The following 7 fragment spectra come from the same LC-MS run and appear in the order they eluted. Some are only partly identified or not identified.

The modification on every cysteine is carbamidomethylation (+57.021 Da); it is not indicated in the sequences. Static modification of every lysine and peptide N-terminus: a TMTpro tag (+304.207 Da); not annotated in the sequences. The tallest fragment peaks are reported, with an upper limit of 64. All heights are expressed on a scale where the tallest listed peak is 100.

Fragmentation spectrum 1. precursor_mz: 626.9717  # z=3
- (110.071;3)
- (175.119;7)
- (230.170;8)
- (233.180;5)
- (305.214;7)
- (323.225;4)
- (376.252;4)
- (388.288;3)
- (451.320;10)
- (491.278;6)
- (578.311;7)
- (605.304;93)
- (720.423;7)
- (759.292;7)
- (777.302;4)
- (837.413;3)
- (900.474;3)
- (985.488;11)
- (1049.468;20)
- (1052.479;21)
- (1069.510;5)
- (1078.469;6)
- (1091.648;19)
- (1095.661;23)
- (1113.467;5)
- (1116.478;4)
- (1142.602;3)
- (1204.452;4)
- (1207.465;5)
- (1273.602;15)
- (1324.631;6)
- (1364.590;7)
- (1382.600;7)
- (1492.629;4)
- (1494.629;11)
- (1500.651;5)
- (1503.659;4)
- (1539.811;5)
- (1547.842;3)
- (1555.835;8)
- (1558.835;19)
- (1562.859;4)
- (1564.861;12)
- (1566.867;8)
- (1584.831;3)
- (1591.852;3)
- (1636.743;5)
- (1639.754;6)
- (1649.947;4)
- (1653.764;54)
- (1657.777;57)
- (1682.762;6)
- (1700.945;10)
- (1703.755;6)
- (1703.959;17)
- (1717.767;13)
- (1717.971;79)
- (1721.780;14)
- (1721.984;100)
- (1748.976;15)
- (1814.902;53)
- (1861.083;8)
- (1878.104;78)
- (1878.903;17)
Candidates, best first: unidentified

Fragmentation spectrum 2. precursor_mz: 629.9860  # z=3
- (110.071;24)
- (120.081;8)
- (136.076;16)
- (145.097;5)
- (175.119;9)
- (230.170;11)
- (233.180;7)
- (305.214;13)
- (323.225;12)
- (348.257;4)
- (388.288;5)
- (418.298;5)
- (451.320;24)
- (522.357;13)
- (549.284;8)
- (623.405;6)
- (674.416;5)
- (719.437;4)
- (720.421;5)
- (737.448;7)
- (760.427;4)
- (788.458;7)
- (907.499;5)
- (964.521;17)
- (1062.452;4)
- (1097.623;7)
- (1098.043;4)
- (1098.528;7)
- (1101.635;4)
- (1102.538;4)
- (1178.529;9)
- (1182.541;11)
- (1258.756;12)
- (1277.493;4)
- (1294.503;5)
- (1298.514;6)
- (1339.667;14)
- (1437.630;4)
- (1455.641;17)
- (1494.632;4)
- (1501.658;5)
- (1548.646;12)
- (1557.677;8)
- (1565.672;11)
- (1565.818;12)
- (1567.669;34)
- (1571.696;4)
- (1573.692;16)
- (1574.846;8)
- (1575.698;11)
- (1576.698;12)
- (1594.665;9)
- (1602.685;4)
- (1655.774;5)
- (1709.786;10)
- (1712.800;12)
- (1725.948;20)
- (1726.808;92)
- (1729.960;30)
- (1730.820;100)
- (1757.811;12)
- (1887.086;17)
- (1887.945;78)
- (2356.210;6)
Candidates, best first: no reliable match

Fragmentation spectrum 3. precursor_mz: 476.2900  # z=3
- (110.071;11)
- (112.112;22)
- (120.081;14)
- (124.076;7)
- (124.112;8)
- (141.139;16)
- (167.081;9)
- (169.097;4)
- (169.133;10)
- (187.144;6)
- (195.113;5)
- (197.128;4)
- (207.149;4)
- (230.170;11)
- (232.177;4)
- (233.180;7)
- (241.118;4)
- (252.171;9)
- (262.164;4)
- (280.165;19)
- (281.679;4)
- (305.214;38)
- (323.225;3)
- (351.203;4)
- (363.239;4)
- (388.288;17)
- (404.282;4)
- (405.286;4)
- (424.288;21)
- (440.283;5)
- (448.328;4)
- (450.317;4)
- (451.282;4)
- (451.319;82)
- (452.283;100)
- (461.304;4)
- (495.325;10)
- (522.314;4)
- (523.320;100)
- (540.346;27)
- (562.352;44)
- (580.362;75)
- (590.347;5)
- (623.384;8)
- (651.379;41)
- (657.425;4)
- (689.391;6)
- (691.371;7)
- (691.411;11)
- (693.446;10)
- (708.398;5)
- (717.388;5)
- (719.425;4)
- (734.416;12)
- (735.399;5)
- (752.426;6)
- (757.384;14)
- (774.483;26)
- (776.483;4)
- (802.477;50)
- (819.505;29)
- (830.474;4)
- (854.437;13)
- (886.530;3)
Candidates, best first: {"FAQT(-h2o)LEK": 0.80, "FAQTLE(-h2o)K": 0.05, "other": 0.15}
Assignments (first sequence):
- (110.071;11) unknown
- (112.112;22) unknown
- (120.081;14) F immonium
- (124.076;7) unknown
- (124.112;8) unknown
- (141.139;16) unknown
- (167.081;9) unknown
- (169.097;4) unknown
- (169.133;10) internal T(-h2o)L-CO
- (187.144;6) unknown
- (195.113;5) unknown
- (197.128;4) internal T(-h2o)L
- (207.149;4) unknown
- (230.170;11) unknown
- (232.177;4) unknown
- (233.180;7) unknown
- (241.118;4) unknown
- (252.171;9) unknown
- (262.164;4) unknown
- (280.165;19) unknown
- (281.679;4) y2-H2O 2+
- (305.214;38) whole tag
- (323.225;3) unknown
- (351.203;4) unknown
- (363.239;4) unknown
- (388.288;17) unknown
- (404.282;4) unknown
- (405.286;4) unknown
- (424.288;21) a1
- (440.283;5) unknown
- (448.328;4) unknown
- (450.317;4) unknown
- (451.282;4) unknown
- (451.319;82) y1
- (452.283;100) b1
- (461.304;4) unknown
- (495.325;10) a2
- (522.314;4) unknown
- (523.320;100) b2
- (540.346;27) unknown
- (562.352;44) y2-H2O
- (580.362;75) y2
- (590.347;5) unknown
- (623.384;8) a3
- (651.379;41) b3
- (657.425;4) unknown
- (689.391;6) unknown
- (691.371;7) unknown
- (691.411;11) unknown
- (693.446;10) y3
- (708.398;5) unknown
- (717.388;5) b4-NH3
- (719.425;4) unknown
- (734.416;12) b4
- (735.399;5) unknown
- (752.426;6) unknown
- (757.384;14) unknown
- (774.483;26) unknown
- (776.483;4) y4
- (802.477;50) unknown
- (819.505;29) unknown
- (830.474;4) b5-NH3
- (854.437;13) unknown
- (886.530;3) y5-H2O

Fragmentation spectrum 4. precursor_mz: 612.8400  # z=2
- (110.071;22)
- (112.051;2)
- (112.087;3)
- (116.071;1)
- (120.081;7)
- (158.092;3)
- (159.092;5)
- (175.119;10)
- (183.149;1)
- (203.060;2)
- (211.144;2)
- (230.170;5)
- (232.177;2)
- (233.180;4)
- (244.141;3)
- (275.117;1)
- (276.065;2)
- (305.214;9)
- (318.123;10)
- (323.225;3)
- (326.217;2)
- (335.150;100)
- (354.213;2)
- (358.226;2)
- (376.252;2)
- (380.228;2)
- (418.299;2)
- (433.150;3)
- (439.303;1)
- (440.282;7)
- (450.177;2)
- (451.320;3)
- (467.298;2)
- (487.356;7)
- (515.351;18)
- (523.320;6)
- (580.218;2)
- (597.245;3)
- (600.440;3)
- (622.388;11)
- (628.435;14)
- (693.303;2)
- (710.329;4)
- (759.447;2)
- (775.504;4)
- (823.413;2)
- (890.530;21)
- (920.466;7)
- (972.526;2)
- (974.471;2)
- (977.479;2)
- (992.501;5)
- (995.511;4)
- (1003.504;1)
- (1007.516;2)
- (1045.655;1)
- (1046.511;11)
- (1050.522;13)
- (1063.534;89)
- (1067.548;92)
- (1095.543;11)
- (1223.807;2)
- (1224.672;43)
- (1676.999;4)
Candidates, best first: {"PIIFDCR": 0.99}
Share of listed intensity explained: 44%
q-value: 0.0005
Order not fixed by the main ion series: none
Assignments:
- (110.071;22) unknown
- (112.051;2) unknown
- (112.087;3) R-NH3 immonium
- (116.071;1) unknown
- (120.081;7) F immonium
- (158.092;3) y1-NH3
- (159.092;5) unknown
- (175.119;10) y1
- (183.149;1) unknown
- (203.060;2) unknown
- (211.144;2) unknown
- (230.170;5) unknown
- (232.177;2) unknown
- (233.180;4) unknown
- (244.141;3) unknown
- (275.117;1) unknown
- (276.065;2) unknown
- (305.214;9) whole tag
- (318.123;10) y2-NH3
- (323.225;3) unknown
- (326.217;2) unknown
- (335.150;100) y2
- (354.213;2) unknown
- (358.226;2) unknown
- (376.252;2) unknown
- (380.228;2) unknown
- (418.299;2) unknown
- (433.150;3) y3-NH3
- (439.303;1) unknown
- (440.282;7) unknown
- (450.177;2) y3
- (451.320;3) unknown
- (467.298;2) unknown
- (487.356;7) a2
- (515.351;18) b2
- (523.320;6) unknown
- (580.218;2) y4-NH3
- (597.245;3) y4
- (600.440;3) a3
- (622.388;11) unknown
- (628.435;14) b3
- (693.303;2) y5-NH3
- (710.329;4) y5
- (759.447;2) unknown
- (775.504;4) b4
- (823.413;2) y6
- (890.530;21) b5
- (920.466;7) unknown
- (972.526;2) unknown
- (974.471;2) unknown
- (977.479;2) unknown
- (992.501;5) unknown
- (995.511;4) unknown
- (1003.504;1) unknown
- (1007.516;2) unknown
- (1045.655;1) unknown
- (1046.511;11) unknown
- (1050.522;13) unknown
- (1063.534;89) unknown
- (1067.548;92) unknown
- (1095.543;11) unknown
- (1223.807;2) unknown
- (1224.672;43) precursor
- (1676.999;4) unknown

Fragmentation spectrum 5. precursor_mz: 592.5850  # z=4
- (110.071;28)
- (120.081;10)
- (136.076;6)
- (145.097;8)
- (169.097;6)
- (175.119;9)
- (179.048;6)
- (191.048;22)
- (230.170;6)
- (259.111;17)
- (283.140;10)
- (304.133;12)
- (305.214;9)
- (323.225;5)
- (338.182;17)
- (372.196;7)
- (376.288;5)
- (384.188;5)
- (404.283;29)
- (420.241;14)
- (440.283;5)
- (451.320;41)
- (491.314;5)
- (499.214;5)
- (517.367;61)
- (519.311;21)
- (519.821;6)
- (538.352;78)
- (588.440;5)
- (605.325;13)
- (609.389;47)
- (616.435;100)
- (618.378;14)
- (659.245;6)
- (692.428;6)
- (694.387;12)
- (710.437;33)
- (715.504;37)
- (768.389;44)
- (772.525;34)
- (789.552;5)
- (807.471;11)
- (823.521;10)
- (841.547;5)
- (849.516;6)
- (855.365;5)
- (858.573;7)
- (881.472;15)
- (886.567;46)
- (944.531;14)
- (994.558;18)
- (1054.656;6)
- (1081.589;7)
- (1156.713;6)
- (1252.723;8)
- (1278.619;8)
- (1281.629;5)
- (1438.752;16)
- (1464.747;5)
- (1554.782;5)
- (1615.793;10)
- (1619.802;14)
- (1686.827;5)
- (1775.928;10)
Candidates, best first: {"VIVVGNPAN(deam)TNCLTASK": 0.60, "VIVVGNPANTN(deam)CLTASK": 0.35}
Assignments (first sequence):
- (110.071;28) unknown
- (120.081;10) unknown
- (136.076;6) unknown
- (145.097;8) unknown
- (169.097;6) internal PA
- (175.119;9) unknown
- (179.048;6) unknown
- (191.048;22) unknown
- (230.170;6) unknown
- (259.111;17) unknown
- (283.140;10) internal NPA
- (304.133;12) unknown
- (305.214;9) whole tag
- (323.225;5) unknown
- (338.182;17) unknown
- (372.196;7) unknown
- (376.288;5) a1
- (384.188;5) unknown
- (404.283;29) b1
- (420.241;14) unknown
- (440.283;5) unknown
- (451.320;41) y1
- (491.314;5) unknown
- (499.214;5) internal PAN(deam)TN
- (517.367;61) b2
- (519.311;21) unknown
- (519.821;6) unknown
- (538.352;78) y2
- (588.440;5) a3
- (605.325;13) unknown
- (609.389;47) y3
- (616.435;100) b3
- (618.378;14) unknown
- (659.245;6) internal PAN(deam)TNC
- (692.428;6) y4-H2O
- (694.387;12) unknown
- (710.437;33) y4
- (715.504;37) b4
- (768.389;44) unknown
- (772.525;34) b5
- (789.552;5) unknown
- (807.471;11) unknown
- (823.521;10) y5
- (841.547;5) unknown
- (849.516;6) unknown
- (855.365;5) unknown
- (858.573;7) a6
- (881.472;15) unknown
- (886.567;46) b6
- (944.531;14) unknown
- (994.558;18) unknown
- (1054.656;6) b8
- (1081.589;7) unknown
- (1156.713;6) unknown
- (1252.723;8) b10-H2O
- (1278.619;8) unknown
- (1281.629;5) unknown
- (1438.752;16) unknown
- (1464.747;5) unknown
- (1554.782;5) unknown
- (1615.793;10) unknown
- (1619.802;14) unknown
- (1686.827;5) unknown
- (1775.928;10) unknown

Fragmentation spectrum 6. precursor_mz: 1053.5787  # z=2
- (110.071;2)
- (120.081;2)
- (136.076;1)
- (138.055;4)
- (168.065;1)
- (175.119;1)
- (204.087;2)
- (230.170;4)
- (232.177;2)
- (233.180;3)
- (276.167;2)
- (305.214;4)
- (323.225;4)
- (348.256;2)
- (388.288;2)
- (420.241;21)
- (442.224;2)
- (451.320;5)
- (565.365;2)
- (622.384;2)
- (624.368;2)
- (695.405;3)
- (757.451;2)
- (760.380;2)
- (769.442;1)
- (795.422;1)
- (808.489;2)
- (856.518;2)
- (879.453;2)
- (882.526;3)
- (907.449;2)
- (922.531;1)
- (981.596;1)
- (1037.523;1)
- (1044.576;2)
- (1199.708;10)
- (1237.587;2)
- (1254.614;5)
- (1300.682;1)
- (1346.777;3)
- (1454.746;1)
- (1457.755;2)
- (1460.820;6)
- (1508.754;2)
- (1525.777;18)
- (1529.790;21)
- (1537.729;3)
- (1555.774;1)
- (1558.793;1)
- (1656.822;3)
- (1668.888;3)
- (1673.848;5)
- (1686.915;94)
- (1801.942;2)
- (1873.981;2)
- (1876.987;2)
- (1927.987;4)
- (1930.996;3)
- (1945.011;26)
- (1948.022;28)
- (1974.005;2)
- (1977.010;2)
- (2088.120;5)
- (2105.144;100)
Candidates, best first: none found

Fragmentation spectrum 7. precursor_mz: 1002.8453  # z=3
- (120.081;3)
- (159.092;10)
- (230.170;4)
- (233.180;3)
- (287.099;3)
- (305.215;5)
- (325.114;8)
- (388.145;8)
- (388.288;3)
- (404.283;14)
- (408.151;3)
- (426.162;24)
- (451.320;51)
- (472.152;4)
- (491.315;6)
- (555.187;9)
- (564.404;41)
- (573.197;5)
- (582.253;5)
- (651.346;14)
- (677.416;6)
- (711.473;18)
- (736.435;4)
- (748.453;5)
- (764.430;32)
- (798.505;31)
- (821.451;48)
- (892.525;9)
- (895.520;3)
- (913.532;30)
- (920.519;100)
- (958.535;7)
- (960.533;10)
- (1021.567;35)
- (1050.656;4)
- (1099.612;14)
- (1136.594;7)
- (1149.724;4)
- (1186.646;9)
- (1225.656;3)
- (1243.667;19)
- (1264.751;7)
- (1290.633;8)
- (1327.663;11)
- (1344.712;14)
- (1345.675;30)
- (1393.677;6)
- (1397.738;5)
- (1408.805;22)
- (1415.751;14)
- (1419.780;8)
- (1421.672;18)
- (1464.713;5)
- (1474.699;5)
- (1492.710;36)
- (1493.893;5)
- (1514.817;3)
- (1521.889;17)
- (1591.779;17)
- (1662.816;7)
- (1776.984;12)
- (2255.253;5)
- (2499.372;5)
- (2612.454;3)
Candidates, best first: {"VSCLGVTDD(-h2o)GMAVATGSWDSFLK": 0.85, "other": 0.15}
Share of listed intensity explained: 73%
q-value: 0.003
Order not fixed by the main ion series: D9-G10
Assignments:
- (120.081;3) F immonium
- (159.092;10) W immonium
- (230.170;4) unknown
- (233.180;3) unknown
- (287.099;3) unknown
- (305.215;5) whole tag
- (325.114;8) unknown
- (388.145;8) unknown
- (388.288;3) unknown
- (404.283;14) b1
- (408.151;3) unknown
- (426.162;24) unknown
- (451.320;51) y1
- (472.152;4) unknown
- (491.315;6) b2
- (555.187;9) unknown
- (564.404;41) y2
- (573.197;5) unknown
- (582.253;5) unknown
- (651.346;14) b3
- (677.416;6) unknown
- (711.473;18) y3
- (736.435;4) a4
- (748.453;5) unknown
- (764.430;32) b4
- (798.505;31) y4
- (821.451;48) b5
- (892.525;9) a6
- (895.520;3) y5-H2O
- (913.532;30) y5
- (920.519;100) b6
- (958.535;7) unknown
- (960.533;10) unknown
- (1021.567;35) b7
- (1050.656;4) unknown
- (1099.612;14) y6
- (1136.594;7) b8
- (1149.724;4) unknown
- (1186.646;9) y7
- (1225.656;3) y8-H2O
- (1243.667;19) y8
- (1264.751;7) unknown
- (1290.633;8) b10
- (1327.663;11) unknown
- (1344.712;14) y9
- (1345.675;30) unknown
- (1393.677;6) a11
- (1397.738;5) y10-H2O
- (1408.805;22) unknown
- (1415.751;14) y10
- (1419.780;8) unknown
- (1421.672;18) b11
- (1464.713;5) a12
- (1474.699;5) b12-H2O
- (1492.710;36) b12
- (1493.893;5) unknown
- (1514.817;3) y11
- (1521.889;17) unknown
- (1591.779;17) b13
- (1662.816;7) b14
- (1776.984;12) unknown
- (2255.253;5) unknown
- (2499.372;5) unknown
- (2612.454;3) unknown

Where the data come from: The sample is from Rattus norvegicus. Recorded for this sample: material: hippocampus; time: aged (70 weeks old at start); tmt mix: ethanol gavage and water gavage rats; fraction: 10. Digest: trypsin. Which instrument? Q Exactive HF.